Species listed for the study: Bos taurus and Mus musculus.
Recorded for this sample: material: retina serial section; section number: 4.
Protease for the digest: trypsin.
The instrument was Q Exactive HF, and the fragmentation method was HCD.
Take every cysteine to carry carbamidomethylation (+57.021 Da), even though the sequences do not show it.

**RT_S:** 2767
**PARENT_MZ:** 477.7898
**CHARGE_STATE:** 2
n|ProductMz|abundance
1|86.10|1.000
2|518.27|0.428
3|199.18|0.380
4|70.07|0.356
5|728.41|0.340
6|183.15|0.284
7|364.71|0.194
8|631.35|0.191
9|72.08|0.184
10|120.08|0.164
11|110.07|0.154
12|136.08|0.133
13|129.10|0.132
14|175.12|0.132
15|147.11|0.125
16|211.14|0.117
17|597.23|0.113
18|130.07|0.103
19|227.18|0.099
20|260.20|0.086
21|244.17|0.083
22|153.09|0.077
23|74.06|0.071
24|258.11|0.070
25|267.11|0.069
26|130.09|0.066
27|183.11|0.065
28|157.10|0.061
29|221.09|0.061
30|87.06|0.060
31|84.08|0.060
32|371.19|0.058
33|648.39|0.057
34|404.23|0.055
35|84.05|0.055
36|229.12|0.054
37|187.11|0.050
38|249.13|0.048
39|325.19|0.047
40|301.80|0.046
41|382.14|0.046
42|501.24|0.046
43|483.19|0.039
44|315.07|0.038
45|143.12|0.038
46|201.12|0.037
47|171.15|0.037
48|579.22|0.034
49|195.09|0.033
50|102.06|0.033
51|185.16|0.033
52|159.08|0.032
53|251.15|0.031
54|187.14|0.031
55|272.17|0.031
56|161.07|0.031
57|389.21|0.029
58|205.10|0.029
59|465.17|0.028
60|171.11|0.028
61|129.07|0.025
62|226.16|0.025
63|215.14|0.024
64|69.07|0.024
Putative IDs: {"ILPLNSAAR": 0.95}
Molecular formula: C42H75N13O12
Theoretical neutral mass: 953.5658 Da
Intensity explained: 56%
Bonds covered: 5 of 8
Order taken from the database: S6-A8
Labelled peaks:
86.10: immonium L/I
518.27: y5
199.18: a2
70.07: immonium P
728.41: y7
183.15: internal LP-CO
364.71: y7(2+)
631.35: y6
175.12: y1
211.14: internal LP
227.18: b2
87.06: immonium N
404.23: y4
325.19: internal PLN
501.24: y5-NH3
159.08: internal SA